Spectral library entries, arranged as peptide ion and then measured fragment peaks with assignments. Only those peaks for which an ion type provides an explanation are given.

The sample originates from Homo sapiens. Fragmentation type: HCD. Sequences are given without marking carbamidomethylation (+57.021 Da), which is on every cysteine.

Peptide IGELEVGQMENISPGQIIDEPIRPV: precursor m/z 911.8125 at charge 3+
199.181	10	internal II-CO
215.139	25	y2
227.175	5	internal II
229.118	8	internal EV
242.150	4	internal QI
243.134	9	internal EL
283.140	63	internal PGQ
300.154	23	b3
342.203	8	internal LEV
367.245	8	internal PIR
370.171	12	internal SPGQ
371.239	18	y3
396.224	22	internal PGQI
429.199	11	internal GELE
509.307	9	internal PGQII
542.285	14	b5
581.379	66	y5
624.336	13	internal PGQIID
641.357	14	b6
667.377	53	y12++
692.402	9	y6-H2O
710.420	61	y6
710.894	15	y13++
809.404	7	b8-NH3
825.448	87	y7
938.531	100	y8
957.466	9	b9
1051.615	39	y9
1086.516	11	b10
1183.535	4	b11-NH3
1200.563	22	b11
1236.712	16	y11
1313.644	17	b12
1333.742	60	y12
1383.664	25	b13-NH3
1400.663	18	b13
1420.780	24	y13
Match confidence: very strong

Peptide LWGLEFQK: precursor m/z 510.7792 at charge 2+
120.081	5	imm(F)
129.102	3	y1-H2O
130.086	2	y1-NH3
143.118	3	internal GL-CO
147.112	4	y1
159.091	11	imm(W)
171.112	6	internal GL
243.133	1	internal LE
244.108	2	internal WG
257.161	4	y2-H2O
258.144	7	y2-NH3
272.175	33	a2
275.171	8	y2
276.134	4	internal FQ
300.167	12	b2
357.191	4	b3
387.164	1	internal EFQ-H2O
405.175	1	internal EFQ
422.239	14	y3
445.724	8	y7-NH3++
447.223	5	internal GLEF
454.234	2	y7++
486.234	1	internal WGLE
533.270	3	y4-H2O
551.281	8	y4
664.365	6	y5
704.361	3	y6-NH3
721.386	100	y6
890.443	2	y7-NH3
907.465	26	y7
Match confidence: very strong